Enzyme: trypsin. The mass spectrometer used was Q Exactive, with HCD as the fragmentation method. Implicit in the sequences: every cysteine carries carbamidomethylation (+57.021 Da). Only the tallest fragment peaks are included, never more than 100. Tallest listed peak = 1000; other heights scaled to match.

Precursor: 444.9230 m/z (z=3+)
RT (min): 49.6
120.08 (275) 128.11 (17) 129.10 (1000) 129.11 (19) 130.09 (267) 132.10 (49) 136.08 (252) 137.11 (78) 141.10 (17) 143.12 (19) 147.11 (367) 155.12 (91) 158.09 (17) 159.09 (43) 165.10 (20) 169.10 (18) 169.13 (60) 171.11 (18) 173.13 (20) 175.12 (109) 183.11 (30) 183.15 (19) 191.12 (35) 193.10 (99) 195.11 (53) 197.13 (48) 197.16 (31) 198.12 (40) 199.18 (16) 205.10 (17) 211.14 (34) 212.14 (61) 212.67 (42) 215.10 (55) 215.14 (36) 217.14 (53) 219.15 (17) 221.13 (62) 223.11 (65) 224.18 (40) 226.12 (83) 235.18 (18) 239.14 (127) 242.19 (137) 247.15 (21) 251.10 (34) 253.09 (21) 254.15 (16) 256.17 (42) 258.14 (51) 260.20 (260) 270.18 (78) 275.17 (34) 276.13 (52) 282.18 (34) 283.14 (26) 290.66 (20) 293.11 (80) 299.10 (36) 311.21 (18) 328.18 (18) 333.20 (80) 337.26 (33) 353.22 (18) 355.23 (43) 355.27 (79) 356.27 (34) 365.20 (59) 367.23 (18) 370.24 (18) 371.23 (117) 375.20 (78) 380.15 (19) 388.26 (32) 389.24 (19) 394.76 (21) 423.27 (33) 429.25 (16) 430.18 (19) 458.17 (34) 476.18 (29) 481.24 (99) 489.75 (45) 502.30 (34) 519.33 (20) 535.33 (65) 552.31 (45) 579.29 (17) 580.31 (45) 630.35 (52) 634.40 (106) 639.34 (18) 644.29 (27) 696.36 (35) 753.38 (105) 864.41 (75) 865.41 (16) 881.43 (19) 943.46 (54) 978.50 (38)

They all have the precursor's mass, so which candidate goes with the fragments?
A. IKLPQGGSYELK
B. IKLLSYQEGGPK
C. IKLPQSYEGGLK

Pick A, IKLPQGGSYELK. b and y ions matched to peaks: 12 for A, 6 for B and 8 for C.

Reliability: confident, 99%
Labelled peaks: 129.10 [y_1-H2O] | 130.09 [y_1-NH3] | 136.08 [Y immonium] | 147.11 [y_1] | 169.13 [b_3-H2O++] | 224.18 [b_2-H2O] | 242.19 [b_2] | 260.20 [y_2] | 282.18 [b_5-NH3++] | 283.14 [int(PQG)] | 337.26 [b_3-H2O] | 355.27 [b_3] | 371.23 [y_3-H2O] | 380.15 [int(SYE)] | 389.24 [y_3] | 481.24 [y_9-NH3++] | 489.75 [y_9++] | 552.31 [y_4] | 639.34 [y_5] | 696.36 [y_6] | 753.38 [y_7] | 864.41 [y_8-NH3] | 881.43 [y_8] | 978.50 [y_9]